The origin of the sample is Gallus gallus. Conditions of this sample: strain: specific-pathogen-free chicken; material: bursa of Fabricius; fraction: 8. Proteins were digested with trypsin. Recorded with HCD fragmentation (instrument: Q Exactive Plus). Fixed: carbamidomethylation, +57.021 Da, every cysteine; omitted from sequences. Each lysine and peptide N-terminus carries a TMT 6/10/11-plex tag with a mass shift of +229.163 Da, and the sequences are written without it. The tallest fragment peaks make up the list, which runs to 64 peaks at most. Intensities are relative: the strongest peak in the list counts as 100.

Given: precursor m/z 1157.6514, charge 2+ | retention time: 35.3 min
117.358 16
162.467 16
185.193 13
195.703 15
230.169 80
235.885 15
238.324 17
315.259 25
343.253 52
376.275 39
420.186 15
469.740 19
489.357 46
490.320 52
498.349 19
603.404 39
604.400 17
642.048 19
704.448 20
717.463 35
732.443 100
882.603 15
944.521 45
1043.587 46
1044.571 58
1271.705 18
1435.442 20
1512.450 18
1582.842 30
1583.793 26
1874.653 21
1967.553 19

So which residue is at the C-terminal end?
Lysine (K)

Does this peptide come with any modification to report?
Negative.

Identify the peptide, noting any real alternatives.
#1 LFLEPDVINPDDVELK	0.99

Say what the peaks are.
whole tag at 230.169, a1 at 315.259, b1 at 343.253, y1 at 376.275, y2 at 489.357, b2 at 490.320, b3 at 603.404, a4 at 704.448, y4 at 717.463, b4 at 732.443, b6 at 944.521, b7 at 1043.587, y7 at 1044.571, y9 at 1271.705, y12 at 1582.842